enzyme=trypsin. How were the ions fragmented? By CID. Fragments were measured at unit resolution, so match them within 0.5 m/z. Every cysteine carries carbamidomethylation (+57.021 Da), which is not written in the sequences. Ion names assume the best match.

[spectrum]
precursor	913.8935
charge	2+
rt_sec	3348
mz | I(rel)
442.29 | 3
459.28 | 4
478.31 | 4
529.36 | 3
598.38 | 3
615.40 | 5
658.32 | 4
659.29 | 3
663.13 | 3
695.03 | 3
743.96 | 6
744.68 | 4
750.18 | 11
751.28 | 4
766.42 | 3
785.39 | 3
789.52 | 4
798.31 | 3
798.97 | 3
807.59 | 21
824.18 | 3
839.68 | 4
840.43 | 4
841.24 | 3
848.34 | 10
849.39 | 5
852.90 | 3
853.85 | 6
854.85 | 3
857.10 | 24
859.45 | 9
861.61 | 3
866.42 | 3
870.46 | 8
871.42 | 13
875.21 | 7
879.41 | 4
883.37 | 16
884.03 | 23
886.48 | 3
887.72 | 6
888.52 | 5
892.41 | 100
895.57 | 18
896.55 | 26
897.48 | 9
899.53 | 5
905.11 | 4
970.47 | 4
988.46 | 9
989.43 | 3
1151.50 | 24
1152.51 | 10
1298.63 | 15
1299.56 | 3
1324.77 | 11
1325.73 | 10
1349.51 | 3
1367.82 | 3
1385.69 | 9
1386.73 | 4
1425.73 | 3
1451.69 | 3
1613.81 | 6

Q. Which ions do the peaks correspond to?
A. 478.31 [y4] | 615.40 [y5 +H] | 859.45 [y7 +DE] | 988.46 [y8 +E] | 1151.50 [y9 +Y] | 1298.63 [y10 +F] | 1385.69 [y11 +S] | 750.18 [y12^2+ +N] | 1613.81 [y13 +N] | 807.59 [y13^2+] | 857.10 [y14^2+ +V] | 442.29 [b4] | 529.36 [b5 +S] | 1349.51 [b11] | 598.38 [y5-NH3] | 970.47 [y8-H2O] | 658.32 [b6-H2O] | 905.11 [parent-H2O^2+] | 989.43 [y8 isotope] | 1152.51 [y9 isotope] | 1299.56 [y10 isotope] | 1386.73 [y11 isotope]

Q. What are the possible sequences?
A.
- [+43.0058]-AVNNSFYEDEHTTEK [0.85]

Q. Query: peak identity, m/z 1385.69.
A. At m/z 1385.69: y11, corresponding to the last 11 residues (SFYEDEHTTEK), charge 1+.

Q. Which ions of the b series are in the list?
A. b4, b5 and b11.

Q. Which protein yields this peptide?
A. Putative peptidyl-prolyl cis-trans isomerase YacD (yacD, P37566), residues 99 to 113.